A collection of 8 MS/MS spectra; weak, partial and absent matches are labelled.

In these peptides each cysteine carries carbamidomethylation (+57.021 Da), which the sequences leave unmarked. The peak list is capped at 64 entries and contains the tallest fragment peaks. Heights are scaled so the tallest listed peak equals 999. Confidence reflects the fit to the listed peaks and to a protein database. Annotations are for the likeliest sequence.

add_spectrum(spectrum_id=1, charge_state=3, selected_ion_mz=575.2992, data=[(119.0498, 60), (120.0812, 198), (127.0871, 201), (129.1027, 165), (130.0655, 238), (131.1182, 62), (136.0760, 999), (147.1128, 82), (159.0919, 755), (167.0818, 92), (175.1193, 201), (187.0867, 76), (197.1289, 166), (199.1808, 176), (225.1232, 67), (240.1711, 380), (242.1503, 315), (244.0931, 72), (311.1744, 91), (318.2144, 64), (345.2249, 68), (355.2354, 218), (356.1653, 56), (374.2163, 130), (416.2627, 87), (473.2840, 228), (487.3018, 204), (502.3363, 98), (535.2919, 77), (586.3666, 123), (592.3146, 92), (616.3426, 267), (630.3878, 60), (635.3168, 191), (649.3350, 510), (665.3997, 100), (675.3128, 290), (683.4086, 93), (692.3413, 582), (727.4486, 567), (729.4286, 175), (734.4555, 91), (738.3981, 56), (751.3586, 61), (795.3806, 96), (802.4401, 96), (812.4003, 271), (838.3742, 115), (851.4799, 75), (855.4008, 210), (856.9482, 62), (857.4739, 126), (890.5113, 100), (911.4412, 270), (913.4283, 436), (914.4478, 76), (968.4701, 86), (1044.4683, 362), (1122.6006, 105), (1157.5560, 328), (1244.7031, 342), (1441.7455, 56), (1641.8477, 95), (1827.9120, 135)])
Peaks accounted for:
147.11: y1 +K
318.21: y2 +K[Carbamyl]
635.32: y5 +GEM
692.34: y6 +G
855.40: y7 +Y
242.15: b2 +IQ
355.24: b3 +L
683.41: b7
129.10: y1-H2O
675.31: y6-NH3
838.37: y7-NH3
225.12: b2-NH3
665.40: b7-H2O
851.48: b8-H2O
244.09: GGE internal
136.08: imm Y
159.09: imm W
Call: IQLIGGTWYGGEMK[Carbamyl]K (highly likely, 90%)

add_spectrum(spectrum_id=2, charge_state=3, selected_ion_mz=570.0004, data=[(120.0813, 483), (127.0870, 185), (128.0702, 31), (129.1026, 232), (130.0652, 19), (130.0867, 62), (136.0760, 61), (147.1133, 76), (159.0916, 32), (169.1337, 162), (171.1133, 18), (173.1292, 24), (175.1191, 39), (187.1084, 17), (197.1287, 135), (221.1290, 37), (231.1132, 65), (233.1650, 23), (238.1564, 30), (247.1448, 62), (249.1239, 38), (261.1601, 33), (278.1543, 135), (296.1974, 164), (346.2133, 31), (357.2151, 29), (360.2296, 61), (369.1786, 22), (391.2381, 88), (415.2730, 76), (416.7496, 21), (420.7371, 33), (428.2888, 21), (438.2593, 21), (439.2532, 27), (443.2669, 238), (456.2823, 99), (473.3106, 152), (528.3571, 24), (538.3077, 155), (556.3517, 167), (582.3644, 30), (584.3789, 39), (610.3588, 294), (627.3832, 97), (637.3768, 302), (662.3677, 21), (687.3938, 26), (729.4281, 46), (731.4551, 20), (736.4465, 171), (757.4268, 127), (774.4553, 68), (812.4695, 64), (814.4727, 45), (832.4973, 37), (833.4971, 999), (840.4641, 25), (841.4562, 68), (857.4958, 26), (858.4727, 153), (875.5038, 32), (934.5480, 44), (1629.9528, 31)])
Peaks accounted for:
147.11: y1 +K
278.15: y2 +M
391.24: y3 +I
538.31: y4 +F
637.38: y5 +V
736.45: y6 +V
833.50: y7 +P
934.55: y8 +T
357.22: b3 +KLD
456.28: b4 +V
627.38: b5 +K[Carbamyl]
774.46: b6 +F
875.50: b7 +T
438.26: b7++
129.10: y1-H2O
130.09: y1-NH3
439.25: b4-NH3
610.36: b5-NH3
757.43: b6-NH3
857.50: b7-H2O
858.47: b7-NH3
428.29: a4
169.13: PV-CO internal
197.13: PV internal
221.13: FT-CO internal
231.11: FT-H2O internal
233.17: FI-CO internal
247.14: VF internal
249.12: FT internal
261.16: FI internal
296.20: PVV internal
346.21: VVF internal
360.23: VFI internal
443.27: PVVF internal
556.35: PVVFI internal
687.39: PVVFIM internal
120.08: imm F
Call: KLDVK[Carbamyl]FTPVVFIMK (highly likely, 90%)

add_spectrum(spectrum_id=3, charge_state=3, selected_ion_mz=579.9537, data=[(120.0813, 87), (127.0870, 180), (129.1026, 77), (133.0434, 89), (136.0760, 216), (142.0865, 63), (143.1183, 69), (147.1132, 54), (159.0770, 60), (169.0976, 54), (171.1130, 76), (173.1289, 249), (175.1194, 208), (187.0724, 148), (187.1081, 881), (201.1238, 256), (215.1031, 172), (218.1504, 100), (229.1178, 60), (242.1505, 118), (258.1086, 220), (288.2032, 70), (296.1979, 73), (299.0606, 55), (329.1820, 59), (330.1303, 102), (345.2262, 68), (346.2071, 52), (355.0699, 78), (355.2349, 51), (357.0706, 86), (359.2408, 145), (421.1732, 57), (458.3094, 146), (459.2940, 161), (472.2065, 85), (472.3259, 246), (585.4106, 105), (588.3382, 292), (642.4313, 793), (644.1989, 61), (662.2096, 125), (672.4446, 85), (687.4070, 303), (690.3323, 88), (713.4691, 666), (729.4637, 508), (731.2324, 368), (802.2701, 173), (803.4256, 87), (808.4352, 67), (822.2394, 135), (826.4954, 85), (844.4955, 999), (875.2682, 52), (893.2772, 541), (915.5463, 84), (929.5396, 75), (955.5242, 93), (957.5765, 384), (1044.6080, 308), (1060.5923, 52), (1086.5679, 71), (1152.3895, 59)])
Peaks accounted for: nothing assigned
Call: none found

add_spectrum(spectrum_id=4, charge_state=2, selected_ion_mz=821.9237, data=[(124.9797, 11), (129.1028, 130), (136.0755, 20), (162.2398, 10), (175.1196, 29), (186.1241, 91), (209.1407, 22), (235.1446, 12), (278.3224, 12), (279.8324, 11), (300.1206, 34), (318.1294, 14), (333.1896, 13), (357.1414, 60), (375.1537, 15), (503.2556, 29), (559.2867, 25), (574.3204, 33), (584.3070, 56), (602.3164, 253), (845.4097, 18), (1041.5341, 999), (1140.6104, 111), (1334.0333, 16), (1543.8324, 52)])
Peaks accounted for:
175.12: y1 +R
333.19: y3 +SA
559.29: y5 +PE
845.41: y8 +NAT
1041.53: y10 +PV
1140.61: y11 +V
318.13: b3 +[Formyl]-TST
375.15: b4 +G
503.26: b5 +K
602.32: b6 +V
300.12: b3-H2O
357.14: b4-H2O
584.31: b6-H2O
574.32: a6
186.12: GK internal
Call: [Formyl]-TSTGKVPVNATPESAR (about even, 50%); TS[Formyl]TGKVPVNATPESAR (less likely, 20%); TST[Formyl]GKVPVNATPESAR (less likely, 10%); T[Formyl]STGKVPVNATPESAR (less likely, 5%)
The site of the modification is ambiguous.

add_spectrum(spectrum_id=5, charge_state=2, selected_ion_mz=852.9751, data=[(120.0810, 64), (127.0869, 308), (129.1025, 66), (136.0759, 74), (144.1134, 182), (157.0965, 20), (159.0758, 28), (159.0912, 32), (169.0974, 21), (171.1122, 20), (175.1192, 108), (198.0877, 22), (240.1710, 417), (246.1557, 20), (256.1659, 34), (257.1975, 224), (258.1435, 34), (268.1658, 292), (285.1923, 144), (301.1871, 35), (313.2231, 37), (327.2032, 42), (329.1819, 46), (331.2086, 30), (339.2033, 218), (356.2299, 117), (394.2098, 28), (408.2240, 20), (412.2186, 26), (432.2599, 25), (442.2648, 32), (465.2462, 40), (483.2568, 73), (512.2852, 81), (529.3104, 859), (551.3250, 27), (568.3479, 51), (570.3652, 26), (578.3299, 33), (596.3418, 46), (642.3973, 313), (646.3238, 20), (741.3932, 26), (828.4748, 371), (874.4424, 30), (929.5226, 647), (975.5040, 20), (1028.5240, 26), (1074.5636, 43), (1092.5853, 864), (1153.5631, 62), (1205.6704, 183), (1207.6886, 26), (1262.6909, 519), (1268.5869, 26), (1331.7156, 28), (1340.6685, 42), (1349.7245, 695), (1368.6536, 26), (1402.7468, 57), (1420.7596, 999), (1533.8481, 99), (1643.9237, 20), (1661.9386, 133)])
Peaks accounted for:
175.12: y1 +R
331.21: y3 +GV
432.26: y4 +T
529.31: y5 +P
642.40: y6 +L
828.47: y7 +W
929.52: y8 +T
1092.59: y9 +Y
1205.67: y10 +L
1262.69: y11 +G
1349.72: y12 +S
1420.76: y13 +A
1533.85: y14 +L
285.19: b2 +K[Carbamyl]L
356.23: b3 +A
512.29: y5-NH3
1331.72: y12-H2O
1402.75: y13-H2O
268.17: b2-NH3
339.20: b3-NH3
483.26: b5-NH3
596.34: b6-NH3
144.11: a1
257.20: a2
129.10: GV-CO internal
157.10: GV internal
159.08: AS internal
171.11: GL internal
258.14: SGL internal
329.18: LASG internal
136.08: imm Y
159.09: imm W
Call: K[Carbamyl]LASGLYTWLPTGVR (highly likely, 90%)

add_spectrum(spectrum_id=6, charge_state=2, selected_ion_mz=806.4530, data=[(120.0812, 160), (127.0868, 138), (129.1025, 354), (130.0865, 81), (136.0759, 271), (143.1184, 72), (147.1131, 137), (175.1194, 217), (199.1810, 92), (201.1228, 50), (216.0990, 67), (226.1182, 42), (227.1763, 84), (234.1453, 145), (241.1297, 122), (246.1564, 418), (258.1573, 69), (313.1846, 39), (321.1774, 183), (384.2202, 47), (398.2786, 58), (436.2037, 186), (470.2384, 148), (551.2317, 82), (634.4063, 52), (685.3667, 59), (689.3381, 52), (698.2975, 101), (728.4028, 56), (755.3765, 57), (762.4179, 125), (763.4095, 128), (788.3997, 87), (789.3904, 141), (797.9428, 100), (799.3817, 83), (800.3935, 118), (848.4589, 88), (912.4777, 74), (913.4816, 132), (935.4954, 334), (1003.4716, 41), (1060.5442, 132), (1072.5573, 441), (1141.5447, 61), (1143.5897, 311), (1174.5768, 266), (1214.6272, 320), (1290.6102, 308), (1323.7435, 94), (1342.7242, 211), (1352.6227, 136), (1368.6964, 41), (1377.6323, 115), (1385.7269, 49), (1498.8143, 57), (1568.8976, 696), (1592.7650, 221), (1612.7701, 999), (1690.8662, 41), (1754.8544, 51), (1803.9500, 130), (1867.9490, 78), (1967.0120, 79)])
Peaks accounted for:
175.12: y1 +R
246.16: y2 +A
848.46: y7
935.50: y8 +S
1072.56: y9 +H
1143.59: y10 +A
1214.63: y11 +A
1385.73: y12 +K[Carbamyl]
1498.81: y13 +L
227.18: b2 +IL
398.28: b3 +K[Carbamyl]
1368.70: y12-NH3
199.18: a2
797.94: precursor-NH3++
120.08: imm F
Call: ILK[Carbamyl]AAHSFNLLDAR (highly likely, 85%)

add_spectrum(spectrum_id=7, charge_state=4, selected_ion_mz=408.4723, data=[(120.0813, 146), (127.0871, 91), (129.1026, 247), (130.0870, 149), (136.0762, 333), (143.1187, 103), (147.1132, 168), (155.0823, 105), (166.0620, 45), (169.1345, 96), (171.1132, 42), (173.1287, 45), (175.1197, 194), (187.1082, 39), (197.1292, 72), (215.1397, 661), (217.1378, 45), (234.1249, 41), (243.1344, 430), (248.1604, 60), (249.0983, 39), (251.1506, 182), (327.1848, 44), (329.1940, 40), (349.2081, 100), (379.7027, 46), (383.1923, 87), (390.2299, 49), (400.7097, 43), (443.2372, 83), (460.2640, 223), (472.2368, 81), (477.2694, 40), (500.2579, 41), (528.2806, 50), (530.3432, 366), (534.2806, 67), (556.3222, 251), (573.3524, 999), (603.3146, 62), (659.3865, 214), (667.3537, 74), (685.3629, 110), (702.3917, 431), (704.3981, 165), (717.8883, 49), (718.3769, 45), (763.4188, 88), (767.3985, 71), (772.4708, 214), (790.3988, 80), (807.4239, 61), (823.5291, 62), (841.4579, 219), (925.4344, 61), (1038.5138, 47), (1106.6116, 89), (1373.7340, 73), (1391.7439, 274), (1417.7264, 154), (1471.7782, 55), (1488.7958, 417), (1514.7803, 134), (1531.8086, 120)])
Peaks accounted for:
147.11: y1 +K
248.16: y2 +T
349.21: y3 +T
477.27: y4 +Q
704.40: y6 +NL
841.46: y7 +H
717.89: y12++
1531.81: y13 +P
197.13: b2 +VP
129.10: y1-H2O
130.09: y1-NH3
1417.73: y12-NH3
1514.78: y13-NH3
169.13: a2
Call: VPGLDHK[Carbamyl]HNLQTTK (more likely than not, 70%); [Carbamyl]-VPGLDHKHNLQTTK (less likely, 10%)
The site of the modification is ambiguous.

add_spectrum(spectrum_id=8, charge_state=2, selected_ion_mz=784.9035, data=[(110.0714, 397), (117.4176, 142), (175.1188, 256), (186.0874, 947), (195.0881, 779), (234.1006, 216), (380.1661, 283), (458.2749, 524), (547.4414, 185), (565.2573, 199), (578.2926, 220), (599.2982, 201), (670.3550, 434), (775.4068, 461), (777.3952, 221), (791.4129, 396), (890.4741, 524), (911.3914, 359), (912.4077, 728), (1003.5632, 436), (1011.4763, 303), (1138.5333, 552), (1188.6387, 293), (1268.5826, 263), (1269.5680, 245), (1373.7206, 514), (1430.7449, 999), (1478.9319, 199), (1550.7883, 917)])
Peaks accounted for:
175.12: y1 +R
578.29: y6
791.41: y8 +NV
890.47: y9 +V
1003.56: y10 +I
1188.64: y13 +GGA
1373.72: y15 +GQ
1430.74: y16 +G
195.09: b2 +HG
380.17: b4 +GQ
565.26: b7 +GGA
777.40: b9 +IV
234.10: b3-H2O
775.41: precursor-H2O++
186.09: GQ internal
110.07: imm H
Call: HGGQGGAIVNVSSAASR as its M+1 isotope (almost certain, 99%)

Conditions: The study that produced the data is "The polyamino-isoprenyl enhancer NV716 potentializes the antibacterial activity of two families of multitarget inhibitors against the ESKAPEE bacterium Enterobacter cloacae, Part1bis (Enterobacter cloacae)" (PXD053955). The sample under study is from Enterobacter cloacae. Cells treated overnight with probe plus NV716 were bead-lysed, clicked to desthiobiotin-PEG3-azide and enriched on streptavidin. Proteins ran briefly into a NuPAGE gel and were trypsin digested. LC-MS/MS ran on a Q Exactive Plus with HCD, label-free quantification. The digest was prepared with trypsin. Spectra from Q Exactive Plus. Charge deconvolution was applied to those fragments whose charge was readable.